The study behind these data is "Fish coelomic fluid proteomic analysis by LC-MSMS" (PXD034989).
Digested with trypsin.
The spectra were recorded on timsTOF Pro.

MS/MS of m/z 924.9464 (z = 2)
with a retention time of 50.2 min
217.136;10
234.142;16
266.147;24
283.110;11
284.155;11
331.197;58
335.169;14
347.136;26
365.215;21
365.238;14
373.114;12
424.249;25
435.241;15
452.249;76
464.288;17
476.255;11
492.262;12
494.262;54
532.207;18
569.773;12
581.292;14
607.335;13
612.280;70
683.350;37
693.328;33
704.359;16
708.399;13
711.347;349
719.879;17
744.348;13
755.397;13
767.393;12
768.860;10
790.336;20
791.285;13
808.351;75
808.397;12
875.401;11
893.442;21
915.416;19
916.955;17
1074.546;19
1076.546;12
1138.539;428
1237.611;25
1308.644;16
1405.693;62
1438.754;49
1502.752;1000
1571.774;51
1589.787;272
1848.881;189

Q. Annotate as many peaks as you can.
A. 234.142 y2 +SK, 331.197 y3 +P, 494.262 y4 +Y, 607.335 y5 +L, 708.399 y6 +T, 1138.539 y10, 569.773 y10++, 1237.611 y11 +V, 1308.644 y12 +A, 1405.693 y13 +P, 1502.752 y14 +P, 1589.787 y15 +S, 875.401 y16++ +C[Carbamidomethyl], 347.136 b3 +VC[Carbamidomethyl]S, 612.280 b6 +PPA, 711.347 b7 +V, 808.397 b8 +P, 476.255 y4-H2O, 1074.546 y10-CH4SO, 1438.754 y14-CH4SO, 1571.774 y15-H2O, 693.328 b7-H2O, 683.350 a7, 1848.881 precursor, 266.147 internal-PPA, 365.215 internal-PPAV, 532.207 internal-PEGM[Oxidation]T

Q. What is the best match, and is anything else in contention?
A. VC[Carbamidomethyl]SPPAVPEGM[Oxidation]TLYPSK (99%)

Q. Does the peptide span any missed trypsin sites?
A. No site was missed.

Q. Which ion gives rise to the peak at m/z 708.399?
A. Ion: y6. m/z: 708.399. Corresponds to the last 6 residues (TLYPSK), charge 1+.

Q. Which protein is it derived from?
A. Complement component 6, duplicate 1 (A0A8C7V9J2, Oncorhynchus mykiss), residues 794 to 810; number of other genes with the same peptide: 9.